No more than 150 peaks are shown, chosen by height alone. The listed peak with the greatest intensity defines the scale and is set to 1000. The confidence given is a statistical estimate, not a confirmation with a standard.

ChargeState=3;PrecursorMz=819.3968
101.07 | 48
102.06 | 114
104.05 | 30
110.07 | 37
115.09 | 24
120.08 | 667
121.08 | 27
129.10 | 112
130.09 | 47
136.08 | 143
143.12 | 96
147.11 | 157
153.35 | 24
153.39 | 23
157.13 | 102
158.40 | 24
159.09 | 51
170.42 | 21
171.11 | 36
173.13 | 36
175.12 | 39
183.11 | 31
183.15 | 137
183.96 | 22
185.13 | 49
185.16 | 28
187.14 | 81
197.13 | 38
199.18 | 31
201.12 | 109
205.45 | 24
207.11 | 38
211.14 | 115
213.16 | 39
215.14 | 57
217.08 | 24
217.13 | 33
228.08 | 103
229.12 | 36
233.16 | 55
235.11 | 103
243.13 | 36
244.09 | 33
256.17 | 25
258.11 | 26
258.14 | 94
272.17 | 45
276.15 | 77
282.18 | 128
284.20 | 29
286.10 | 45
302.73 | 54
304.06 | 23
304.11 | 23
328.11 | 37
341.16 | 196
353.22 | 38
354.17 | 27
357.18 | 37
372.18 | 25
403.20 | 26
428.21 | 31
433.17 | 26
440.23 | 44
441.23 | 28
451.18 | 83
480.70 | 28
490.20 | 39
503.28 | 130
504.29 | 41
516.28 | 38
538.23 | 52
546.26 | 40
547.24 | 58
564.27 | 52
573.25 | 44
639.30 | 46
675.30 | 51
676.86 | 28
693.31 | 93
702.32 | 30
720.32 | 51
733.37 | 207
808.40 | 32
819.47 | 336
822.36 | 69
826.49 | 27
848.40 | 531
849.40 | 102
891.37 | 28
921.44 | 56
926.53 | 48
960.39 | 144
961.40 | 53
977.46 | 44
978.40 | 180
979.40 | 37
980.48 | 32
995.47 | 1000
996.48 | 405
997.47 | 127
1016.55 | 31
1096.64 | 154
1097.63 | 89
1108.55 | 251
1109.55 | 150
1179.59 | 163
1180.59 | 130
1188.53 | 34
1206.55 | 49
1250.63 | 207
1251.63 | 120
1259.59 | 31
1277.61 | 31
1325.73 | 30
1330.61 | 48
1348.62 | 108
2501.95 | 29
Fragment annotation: 147.11 [y(1)], 276.15 [y(2)], 503.28 [y(4)], 733.37 [y(6)], 848.40 [y(7)], 995.47 [y(8)], 1108.55 [y(9)], 1179.59 [y(10)], 1250.63 [y(11)], 235.11 [b(2)], 451.18 [b(4)], 564.27 [b(5)], 693.31 [b(6)], 822.36 [b(7)], 1206.55 [b(11)], 1348.62 [b(13)], 129.10 [y(1)-H2O], 130.09 [y(1)-NH3], 258.14 [y(2)-H2O], 977.46 [y(8)-H2O], 433.17 [b(4)-H2O], 546.26 [b(5)-H2O], 675.30 [b(6)-H2O], 891.37 [b(8)-H2O], 978.40 [b(9)-H2O], 1188.53 [b(11)-H2O], 1259.59 [b(12)-H2O], 1330.61 [b(13)-H2O], 207.11 [a(2)], 157.13 [int IA-CO], 183.15 [int PI-CO], 185.13 [int IA], 187.14 [int TL-CO], 197.13 [int TL-H2O], 211.14 [int PI], 215.14 [int TL], 217.08 [int DT], 243.13 [int LE], 244.09 [int EN], 256.17 [int IAA], 282.18 [int PIA], 286.10 [int SDT-H2O], 304.11 [int SDT], 353.22 [int PIAA], 354.17 [int LEE-H2O], 357.18 [int ENL], 372.18 [int LEE], 102.06 [E immonium], 120.08 [F immonium], 121.08 [F immonium 13C], 504.29 [y(4) 13C], 849.40 [y(7) 13C], 979.40 [b(9)-H2O 13C], 1109.55 [y(9) 13C], 1180.59 [y(10) 13C], 1251.63 [y(11) 13C]
Possible sequences:
1. FSDTLEESSPIAAIFDTENLEK - very strong, 99%
Chemical formula: C108H166N24O41 | Matched intensity: 63% | Taxon: Homo sapiens | Observed mass: 2455.169 Da

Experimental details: The biological material was derived from Homo sapiens. Frag. method: HCD.